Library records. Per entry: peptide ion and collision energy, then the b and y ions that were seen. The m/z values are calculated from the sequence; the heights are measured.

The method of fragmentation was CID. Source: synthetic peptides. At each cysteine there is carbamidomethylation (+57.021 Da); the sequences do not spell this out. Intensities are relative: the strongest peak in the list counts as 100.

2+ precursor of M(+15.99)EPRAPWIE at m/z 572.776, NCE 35
261.145 12 y2
277.085 7 b2
434.737 3 y7²⁺
442.708 24 b7²⁺
447.224 1 y3
499.250 100 b8²⁺
530.239 6 b4
544.277 17 y4
601.276 14 b5
615.314 5 y5
698.329 3 b6
771.415 1 y6
868.468 44 y7
884.408 45 b7
997.492 30 b8

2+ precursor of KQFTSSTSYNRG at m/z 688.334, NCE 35
232.140 2 y2
257.161 6 b2
346.183 5 y3
404.229 7 b3
486.723 7 y9²⁺
505.277 4 b4
509.247 12 y4
515.746 5 b9²⁺
560.257 4 y10²⁺
592.309 6 b5
596.279 24 y5
624.286 27 y11²⁺
650.818 13 b11²⁺
679.341 17 b6
697.326 19 y6
780.389 6 b7
784.358 32 y7
867.421 4 b8
871.390 48 y8
972.438 63 y9
1030.484 4 b9
1119.506 100 y10
1247.565 66 y11

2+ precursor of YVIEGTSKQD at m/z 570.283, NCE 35
262.103 12 y2
263.139 24 b2
318.153 2 y6²⁺
376.223 10 b3
382.675 2 y7²⁺
390.198 5 y3
439.735 23 b8²⁺
477.230 13 y4
488.751 11 y9²⁺
503.764 70 b9²⁺
505.266 18 b4
562.287 100 b5
578.278 2 y5
635.299 33 y6
663.335 5 b6
750.367 8 b7
764.342 24 y7
877.426 47 y8
878.462 52 b8
976.495 2 y9
1006.520 6 b9

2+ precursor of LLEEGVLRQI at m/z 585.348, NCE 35
227.175 21 b2
260.160 18 y2
356.218 10 b3
416.262 52 y3
455.771 13 b8²⁺
472.264 21 y8²⁺
485.261 16 b4
519.801 100 b9²⁺
528.806 19 y9²⁺
529.346 59 y4
542.282 7 b5
628.414 8 y5
641.350 26 b6
685.436 32 y6
754.435 23 b7
814.478 27 y7
910.536 77 b8
943.521 37 y8
1038.594 8 b9
1056.605 2 y9

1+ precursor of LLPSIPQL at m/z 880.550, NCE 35
357.213 100 y3
411.260 3 b4
470.297 3 y4
524.344 21 b5
621.397 1 b6
654.382 97 y6
749.456 10 b7
767.466 2 y7

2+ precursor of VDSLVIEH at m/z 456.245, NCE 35
156.077 4 y1
215.103 48 b2
249.140 2 y4²⁺
285.119 9 y2
302.135 12 b3
349.198 6 y6²⁺
398.203 81 y3
406.711 4 y7²⁺
415.219 18 b4
497.272 92 y4
514.287 22 b5
610.356 17 y5
627.371 7 b6
697.388 100 y6
756.414 2 b7
812.415 14 y7

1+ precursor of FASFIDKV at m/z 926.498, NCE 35
306.145 14 b3
361.208 27 y3
453.213 29 b4
474.292 23 y4
566.297 79 b5
621.361 25 y5
681.324 100 b6
708.393 60 y6
779.430 6 y7
809.419 96 b7

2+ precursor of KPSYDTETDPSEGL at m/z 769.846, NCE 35
318.166 2 y3
405.198 2 y4
476.250 3 b4
502.251 63 y5
567.751 2 b10²⁺
591.277 6 b5
611.267 3 b11²⁺
617.278 13 y6
675.788 62 b12²⁺
692.325 6 b6
704.299 41 b13²⁺
718.325 8 y7
821.368 13 b7
847.368 3 y8
922.415 18 b8
948.416 5 y9
1037.442 100 b9
1063.443 2 y10
1134.495 3 b10
1221.527 10 b11
1313.538 2 y12
1350.570 7 b12

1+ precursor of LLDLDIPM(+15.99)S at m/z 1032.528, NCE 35
342.202 5 b3
350.138 100 y3
455.286 8 b4
463.222 7 y4
570.313 35 b5
578.249 2 y5
683.397 97 b6
691.333 1 y6
780.450 2 b7
806.360 2 y7
927.486 9 b8

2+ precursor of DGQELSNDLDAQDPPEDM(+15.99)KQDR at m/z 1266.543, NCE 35
543.241 1 b5
630.273 2 b6
693.335 7 y5
744.316 2 b7
808.362 2 y6
859.343 6 b8
937.404 3 y7
972.427 6 b9
1034.457 1 y8
1051.968 2 y18²⁺
1087.454 7 b10
1131.510 100 y9
1158.491 4 b11
1209.030 11 y21²⁺
1246.537 2 y10
1286.550 6 b12
1401.576 34 b13
1445.633 8 y12
1673.744 2 y14
1839.751 1 b17

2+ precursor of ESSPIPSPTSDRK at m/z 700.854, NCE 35
303.214 8 y2
304.114 1 b3
352.190 2 y6²⁺
401.167 2 b4
444.233 13 y8²⁺
505.273 2 y4
514.251 6 b5
592.817 16 y11²⁺
611.304 1 b6
627.802 3 b12²⁺
636.333 19 y12²⁺
790.405 4 y7
887.458 100 y8
1000.542 2 y9
1097.595 6 y10
1098.495 7 b11
1254.596 2 b12